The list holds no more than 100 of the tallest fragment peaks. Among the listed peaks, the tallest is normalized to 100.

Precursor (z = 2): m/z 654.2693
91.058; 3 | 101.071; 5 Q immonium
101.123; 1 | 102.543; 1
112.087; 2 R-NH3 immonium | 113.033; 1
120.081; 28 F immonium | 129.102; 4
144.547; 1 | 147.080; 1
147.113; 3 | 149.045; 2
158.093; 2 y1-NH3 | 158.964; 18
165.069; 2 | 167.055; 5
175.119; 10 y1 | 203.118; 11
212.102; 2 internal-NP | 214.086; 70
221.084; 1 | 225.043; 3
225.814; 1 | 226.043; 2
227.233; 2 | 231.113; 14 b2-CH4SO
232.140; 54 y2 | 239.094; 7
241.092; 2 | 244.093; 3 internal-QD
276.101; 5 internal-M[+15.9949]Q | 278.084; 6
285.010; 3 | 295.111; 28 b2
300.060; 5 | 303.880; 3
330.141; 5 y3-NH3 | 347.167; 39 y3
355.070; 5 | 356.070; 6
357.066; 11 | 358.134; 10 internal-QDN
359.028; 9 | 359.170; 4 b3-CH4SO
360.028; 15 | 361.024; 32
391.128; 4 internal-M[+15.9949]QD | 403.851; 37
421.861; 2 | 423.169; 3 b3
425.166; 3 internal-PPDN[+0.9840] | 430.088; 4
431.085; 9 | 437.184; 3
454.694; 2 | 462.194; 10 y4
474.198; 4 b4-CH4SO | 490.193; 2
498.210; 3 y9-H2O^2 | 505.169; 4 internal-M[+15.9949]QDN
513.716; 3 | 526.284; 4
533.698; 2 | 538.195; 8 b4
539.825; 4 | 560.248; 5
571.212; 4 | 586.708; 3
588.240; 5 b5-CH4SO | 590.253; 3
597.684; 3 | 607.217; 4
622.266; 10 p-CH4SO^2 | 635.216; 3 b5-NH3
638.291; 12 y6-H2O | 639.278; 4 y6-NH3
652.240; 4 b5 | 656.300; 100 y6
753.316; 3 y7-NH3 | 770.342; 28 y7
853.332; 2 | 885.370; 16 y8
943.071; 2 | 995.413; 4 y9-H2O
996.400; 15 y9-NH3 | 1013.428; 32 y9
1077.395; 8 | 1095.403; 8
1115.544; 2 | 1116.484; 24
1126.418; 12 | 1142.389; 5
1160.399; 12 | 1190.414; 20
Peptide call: FM[+15.9949]QDNPPDN[+0.9840]GR (0.99)
PTMs: oxidation on M2 and deamidation on N9 | Chemical formula: C53H78N16O21S | Theoretical neutral mass: 1306.5248 Da | Mass error: -0.6 ppm | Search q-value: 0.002 | Protein match: Uncharacterized protein (NVIE_005910, A0A060HGU1) | Protein positions: 934-944 | Order taken from the database: F1-M2

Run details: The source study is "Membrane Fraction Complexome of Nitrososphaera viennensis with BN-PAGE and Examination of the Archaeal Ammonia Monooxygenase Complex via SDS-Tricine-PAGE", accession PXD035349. Origin (species): Nitrososphaera viennensis EN76. Sample conditions: strain: EN76; material: membrane fraction; medium: freshwater medium with ammonium chloride and pyruvate; setting: continuous bioreactor culture; extract: n-dodecyl-beta-D-maltoside solubilised membrane proteins, gel bands. Digest: trypsin. Run on Q Exactive HF. The software merged each recognised isotope cluster into one peak at charge 1.